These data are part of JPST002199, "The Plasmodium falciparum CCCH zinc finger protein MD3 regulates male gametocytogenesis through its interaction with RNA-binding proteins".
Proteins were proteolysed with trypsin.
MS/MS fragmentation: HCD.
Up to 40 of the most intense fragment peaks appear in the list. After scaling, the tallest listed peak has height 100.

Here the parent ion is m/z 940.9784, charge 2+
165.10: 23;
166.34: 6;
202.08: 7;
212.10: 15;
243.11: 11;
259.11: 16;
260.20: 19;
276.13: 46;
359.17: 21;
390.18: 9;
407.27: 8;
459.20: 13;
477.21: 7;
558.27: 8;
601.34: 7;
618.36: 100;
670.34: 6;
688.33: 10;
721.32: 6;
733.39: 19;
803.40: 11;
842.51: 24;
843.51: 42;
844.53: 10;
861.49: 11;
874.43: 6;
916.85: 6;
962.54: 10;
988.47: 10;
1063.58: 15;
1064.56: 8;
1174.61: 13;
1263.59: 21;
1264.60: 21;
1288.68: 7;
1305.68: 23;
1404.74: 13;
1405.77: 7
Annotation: [(260.20, "y2 +LK"), (407.27, "y3 +F"), (618.36, "y5 +PN"), (733.39, "y6 +D"), (861.49, "y7 +K"), (962.54, "y8 +T"), (1063.58, "y9 +T"), (1305.68, "y11 +NQ"), (1404.74, "y12 +V"), (803.40, "y14++ +NS"), (276.13, "b2 +FQ"), (390.18, "b3 +N"), (477.21, "b4 +S"), (1263.59, "b11"), (601.34, "y5-NH3"), (1174.61, "y10-NH3"), (1288.68, "y11-NH3"), (259.11, "b2-NH3"), (459.20, "b4-H2O"), (558.27, "b5-H2O"), (202.08, "NS internal"), (212.10, "PN internal"), (243.11, "QN internal"), (359.17, "PNF internal"), (1264.60, "b11 isotope")]
Top hit: FQNSVNQTTKDPNFLK
Estimated confidence: 0.99
PTMs: none
Formula: C83H129N23O27
Monoisotopic mass: 1879.9428 Da
Error: -0.3 ppm
Matched intensity: 73%
Bond coverage: 11 of 15
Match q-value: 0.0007